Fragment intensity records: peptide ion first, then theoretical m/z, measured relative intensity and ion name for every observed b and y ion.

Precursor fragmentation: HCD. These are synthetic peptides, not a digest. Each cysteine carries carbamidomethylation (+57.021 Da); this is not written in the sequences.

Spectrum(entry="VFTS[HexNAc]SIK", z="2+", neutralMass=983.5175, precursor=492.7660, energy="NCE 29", Mz=[147.113,247.144,260.197,347.229,637.340,738.388,885.456], RelativeIntensity=[87,86,79,82,72,100,29], assignment=["y1","b2","y2","y3","y4","y5","y6"])

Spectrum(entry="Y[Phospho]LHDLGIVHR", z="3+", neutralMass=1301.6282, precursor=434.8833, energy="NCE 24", Mz=[156.593,175.119,206.127,262.669,291.180,305.107,312.178,347.722,390.160,405.235,411.246,446.702,473.764,494.180,524.330,530.307,564.766,581.352,609.207,694.436,722.291,779.312,809.463,892.396,991.465], RelativeIntensity=[7,13,30,9,9,2,55,10,6,4,100,1,23,5,9,3,1,11,21,1,10,97,2,38,4], assignment=["y2(2+)","y1","y3(2+)","y4(2+)","y5(2+)","b4(2+)","y2","y6(2+)","b6(2+)","y7(2+)","y3","b7(2+)","y8(2+)","b3","y4","y9(2+)","b9(2+)","y5","b4","y6","b5","b6","y7","b7","b8"])

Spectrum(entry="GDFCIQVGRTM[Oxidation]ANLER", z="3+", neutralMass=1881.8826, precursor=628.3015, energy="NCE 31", Mz=[173.056,175.119,304.162,320.124,480.155,503.759,531.289,532.269,581.803,593.239,602.326,645.833,702.375,782.390,850.409,855.924], RelativeIntensity=[4,11,5,9,7,6,3,43,41,3,5,100,78,46,3,10], assignment=["b2","y1","y2","b3","b4","y8(2+)","y4","y9(2+)","y10(2+)","b5","y5","y11(2+)","y12(2+)","y13(2+)","y7","y14(2+)"])

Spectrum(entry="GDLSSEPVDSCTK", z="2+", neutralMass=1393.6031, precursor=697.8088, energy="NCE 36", Mz=[147.113,173.056,248.160,286.140,355.163,373.172,403.689,408.191,495.223,610.250,709.319,806.371,935.414,1022.446,1109.478], RelativeIntensity=[3,5,7,10,7,6,8,15,34,29,8,100,8,16,14], assignment=["y1","b2","y2","b3","y6(2+)","b4","y7(2+)","y3","y4","y5","y6","y7","y8","y9","y10"])

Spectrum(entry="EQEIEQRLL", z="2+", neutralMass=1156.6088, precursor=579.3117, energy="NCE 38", Mz=[132.102,245.186,258.108,387.151,401.287,529.346,658.388,771.472,900.515], RelativeIntensity=[33,13,29,7,19,77,100,68,76], assignment=["y1","y2","b2","b3","y3","y4","y5","y6","y7"])

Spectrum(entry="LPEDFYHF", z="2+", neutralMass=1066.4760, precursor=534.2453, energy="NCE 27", Mz=[166.086,211.144,303.145,451.706,466.208,477.703,613.277,728.304,765.345,857.346,954.399], RelativeIntensity=[10,4,5,5,1,100,2,7,3,14,19], assignment=["y1","b2","y2","b7(2+)","y3","y7(2+)","y4","y5","b6","y6","y7"])

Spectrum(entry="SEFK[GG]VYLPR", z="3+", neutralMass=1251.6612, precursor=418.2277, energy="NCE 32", Mz=[136.589,175.119,193.132,217.082,272.172,303.648,364.150,385.256,445.266,518.801,548.319,606.288,647.388,705.357,868.420,889.525], RelativeIntensity=[2,35,1,37,69,2,4,41,3,2,100,7,49,4,2,3], assignment=["y2(2+)","y1","y3(2+)","b2","y2","b4(2+)","b3","y3","y6(2+)","y7(2+)","y4","b4","y5","b5","b6","y6"])

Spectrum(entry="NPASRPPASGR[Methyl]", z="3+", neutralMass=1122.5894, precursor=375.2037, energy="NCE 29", Mz=[167.098,189.135,212.103,246.156,251.143,299.669,333.188,377.720,404.225,421.236,456.754,501.278,505.281,598.331], RelativeIntensity=[2,3,3,2,3,15,26,8,13,47,100,11,24,19], assignment=["y3(2+)","y1","b2","y2","y5(2+)","y6(2+)","y3","y7(2+)","y4","y8(2+)","y9(2+)","y5","y10(2+)","y6"])

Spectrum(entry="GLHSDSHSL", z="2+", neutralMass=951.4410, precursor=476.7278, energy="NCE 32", Mz=[110.071,132.102,171.113,219.134,308.172,356.193,367.664,391.675,395.204,411.180,443.225,448.217,510.231,558.252,597.263,645.284,734.322,782.343], RelativeIntensity=[100,10,4,31,29,10,28,66,5,20,11,3,11,7,18,39,5,17], assignment=["imm. H","y1","b2","y2","b3","y3","b7(2+)","y7(2+)","b4","b8(2+)","y4","y8(2+)","b5","y5","b6","y6","b7","y7"])

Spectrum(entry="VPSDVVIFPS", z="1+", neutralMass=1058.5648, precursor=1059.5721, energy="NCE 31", Mz=[197.128,203.103,350.171,399.187,498.256,597.324,710.408,857.477], RelativeIntensity=[5,12,7,63,100,54,32,11], assignment=["b2","y2","y3","b4","b5","b6","b7","b8"])

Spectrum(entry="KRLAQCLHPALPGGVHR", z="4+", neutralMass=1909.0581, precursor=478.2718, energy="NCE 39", Mz=[156.593,175.119,206.127,234.638,285.203,311.675,312.178,336.524,368.875,379.211,392.554,411.246,435.753,468.268,504.282,525.289,552.808,588.327,594.662,597.383,622.342,644.869,735.426,757.414,806.463,870.498,903.516,1007.557], RelativeIntensity=[7,74,3,5,2,35,44,4,3,7,4,7,4,25,100,88,15,38,3,3,67,13,6,4,4,15,2,11], assignment=["y2(2+)","y1","y3(2+)","y4(2+)","b2","y6(2+)","y2","b8(3+)","b9(3+)","b6(2+)","b10(3+)","y3","b7(2+)","y4","b8(2+)","y5","b9(2+)","b10(2+)","y16(3+)","b5","y6","b11(2+)","y7","b6","y8","b7","y9","b8"])